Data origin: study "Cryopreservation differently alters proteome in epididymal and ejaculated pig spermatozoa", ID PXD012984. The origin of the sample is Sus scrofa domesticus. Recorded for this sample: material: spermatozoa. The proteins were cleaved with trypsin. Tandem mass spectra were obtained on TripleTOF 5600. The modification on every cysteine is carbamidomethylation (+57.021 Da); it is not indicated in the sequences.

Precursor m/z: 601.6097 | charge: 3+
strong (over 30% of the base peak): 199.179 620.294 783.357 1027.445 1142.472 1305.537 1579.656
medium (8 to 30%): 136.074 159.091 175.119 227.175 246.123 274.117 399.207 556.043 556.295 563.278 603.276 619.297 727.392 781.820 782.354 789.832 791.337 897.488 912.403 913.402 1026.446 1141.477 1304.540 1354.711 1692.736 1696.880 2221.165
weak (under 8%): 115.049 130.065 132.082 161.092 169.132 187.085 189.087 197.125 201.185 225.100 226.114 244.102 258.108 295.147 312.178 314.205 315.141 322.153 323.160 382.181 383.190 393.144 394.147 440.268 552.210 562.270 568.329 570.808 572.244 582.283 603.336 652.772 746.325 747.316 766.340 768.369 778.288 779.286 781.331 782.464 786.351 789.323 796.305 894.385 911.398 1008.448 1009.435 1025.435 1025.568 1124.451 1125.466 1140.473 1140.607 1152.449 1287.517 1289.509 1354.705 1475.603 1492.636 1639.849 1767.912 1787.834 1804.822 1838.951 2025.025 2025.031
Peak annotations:
y1 +R 175.119
y2 +H 312.178
y3 +S 399.207
y4 +Y 562.270
y5 +G 619.297
y6 +Y 782.354
y7 +E 911.398
y8 +N 1025.435
y9 +D 1140.473
b2 +LI 227.175
b3 +S 314.205
y2-NH3 295.147
y3-NH3 382.181
y7-NH3 894.385
a2 199.179
internal SWYD 552.210
immonium Y 136.074
immonium W 159.091
ID: LISWYDNEYGYSHR (0.99)
Modifications: none | Molecular formula: C83H111N21O25 | Precursor mass error: +0.7 ppm | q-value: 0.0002 | Observed mass: 1801.807 Da